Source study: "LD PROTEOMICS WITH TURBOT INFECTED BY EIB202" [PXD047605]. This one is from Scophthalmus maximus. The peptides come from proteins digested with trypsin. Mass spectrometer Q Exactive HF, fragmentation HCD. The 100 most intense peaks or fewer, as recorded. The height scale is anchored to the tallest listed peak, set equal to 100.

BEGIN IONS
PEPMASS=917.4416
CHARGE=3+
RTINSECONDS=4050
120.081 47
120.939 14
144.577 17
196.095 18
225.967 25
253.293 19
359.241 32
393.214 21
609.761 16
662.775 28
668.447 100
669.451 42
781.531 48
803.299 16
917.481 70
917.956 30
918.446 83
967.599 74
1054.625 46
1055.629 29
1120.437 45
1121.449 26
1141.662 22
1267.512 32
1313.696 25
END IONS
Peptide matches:
1) [Carbamidomethyl]-NM[Oxidation]FSHDVSEFGLDGSSGELPLVAIR [15%]
2) NM[Oxidation]FSH[Carbamidomethyl]DVSEFGLDGSSGELPLVAIR [15%]
What each peak is for the leading candidate: imm(F) 120.081, y3 359.241, b11^2 662.775, y6 668.447, y6 isotope 669.451, y7 781.531, y9 967.599, y10 1054.625, y10 isotope 1055.629, b9 1120.437, b9 isotope 1121.449, y11 1141.662, b10 1267.512, y13 1313.696